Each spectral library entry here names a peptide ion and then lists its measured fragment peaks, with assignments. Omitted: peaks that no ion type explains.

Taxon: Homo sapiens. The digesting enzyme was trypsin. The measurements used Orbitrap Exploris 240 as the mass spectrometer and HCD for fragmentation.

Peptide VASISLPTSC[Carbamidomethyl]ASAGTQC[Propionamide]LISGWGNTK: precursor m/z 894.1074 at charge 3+
101.071   10 = immonium Q
129.102   24 = y1-H2O
143.117   31 = a2
147.113   14 = y1
159.076   15 = int. AS
159.091   10 = immonium W
171.113   57 = b2
173.128   47 = int. SI-CO
181.097   9 = int. PT-H2O
199.107   14 = int. PT
201.123   33 = int. SI
240.134   69 = b3-H2O
248.160   10 = y2
258.144   52 = b3
270.145   29 = int. SIS-H2O
288.156   23 = int. SIS
343.234   14 = a4
353.218   38 = b4-H2O
362.202   12 = y3
371.229   13 = b4
419.224   44 = y4
440.249   30 = b5-H2O
446.166   9 = int. PTSC[Carbamidomethyl]
458.260   15 = b5
517.205   12 = int. PTSC[Carbamidomethyl]A
553.334   19 = b6-H2O
605.307   15 = y5
662.324   38 = y6
749.356   100 = y7
862.441   37 = y8
975.528   16 = y9
1046.487   13 = y20-H2O++
1055.490   39 = y20++
1149.567   18 = y10
1435.705   27 = y13
1506.736   11 = y14
1593.774   12 = y15
Assignment confidence: 0.90

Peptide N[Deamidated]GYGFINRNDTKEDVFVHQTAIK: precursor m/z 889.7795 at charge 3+
110.071   30 = immonium H
120.080   18 = immonium F
129.102   98 = y1-H2O
130.086   35 = y1-NH3
136.075   100 = immonium Y
147.112   47 = y1
237.134   12 = int. VH
260.196   23 = y2
331.233   11 = y3
365.145   10 = a4
393.141   11 = b4
432.280   18 = y4
512.212   15 = a5
540.207   14 = b5
560.336   19 = y5
697.399   55 = y6
707.887   11 = y12++
746.841   10 = b13-H2O++
747.341   12 = b13-NH3++
755.849   33 = b13++
758.410   27 = y13++
796.464   35 = y7
813.360   30 = b14++
884.106   21 = precursor-NH3+++
923.438   12 = b8
936.433   11 = b16++
943.533   52 = y8
1042.594   13 = y9
1043.601   14 = y9 iso1
1054.486   19 = b18++
1152.512   53 = b10
1157.629   22 = y10
1158.632   26 = y10 iso1
1166.596   12 = y20++
1167.099   20 = y20++ iso1
1204.567   11 = b21++
1253.545   26 = b11
1261.106   10 = b22++
1286.673   24 = y11
Assignment confidence: 0.95